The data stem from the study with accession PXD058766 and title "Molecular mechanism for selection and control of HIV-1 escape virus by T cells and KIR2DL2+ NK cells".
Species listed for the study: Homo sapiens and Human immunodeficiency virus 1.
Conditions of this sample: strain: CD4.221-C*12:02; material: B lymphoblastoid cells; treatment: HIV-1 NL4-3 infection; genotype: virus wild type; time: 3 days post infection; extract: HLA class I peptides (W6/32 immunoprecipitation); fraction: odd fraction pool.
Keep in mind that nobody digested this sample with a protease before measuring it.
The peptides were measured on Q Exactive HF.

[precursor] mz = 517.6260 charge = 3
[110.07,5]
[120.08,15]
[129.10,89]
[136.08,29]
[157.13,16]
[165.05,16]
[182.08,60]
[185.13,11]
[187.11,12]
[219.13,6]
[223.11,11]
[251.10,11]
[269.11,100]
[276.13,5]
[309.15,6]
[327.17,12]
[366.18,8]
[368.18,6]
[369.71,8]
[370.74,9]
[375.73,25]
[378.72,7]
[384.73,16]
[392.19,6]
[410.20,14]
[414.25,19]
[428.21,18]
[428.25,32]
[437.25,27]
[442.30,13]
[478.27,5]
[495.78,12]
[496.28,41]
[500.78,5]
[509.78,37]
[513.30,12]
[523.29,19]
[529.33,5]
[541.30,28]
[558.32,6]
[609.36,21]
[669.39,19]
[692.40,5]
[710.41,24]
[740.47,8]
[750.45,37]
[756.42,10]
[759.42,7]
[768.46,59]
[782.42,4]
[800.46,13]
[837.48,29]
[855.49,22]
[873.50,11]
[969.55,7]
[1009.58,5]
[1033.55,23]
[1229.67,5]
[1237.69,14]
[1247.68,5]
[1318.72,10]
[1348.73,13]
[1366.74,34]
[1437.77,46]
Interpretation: LAEVEVKKFKQMT (confidence 90%)
PTMs: none | Molecular formula: C70H119N17O20S | Calculated monoisotopic mass: 1549.8538 Da | Precursor error: +1.5 ppm | Explained intensity: 13% | Bond coverage: 5 of 12 | Protein match: Major vault protein (MVP, Q14764) | Protein positions: 787-799 | Protein's organism: Homo sapiens | Order not shown by the fragments: V4-E5, V6-K7, K8-T13
Annotated peaks: 120.08 (immonium F) | 157.13 (a2) | 185.13 (b2) | 782.42 (y6) | 1009.58 (y8) | 1237.69 (y10) | 1348.73 (y11-18) | 1366.74 (y11) | 1437.77 (y12)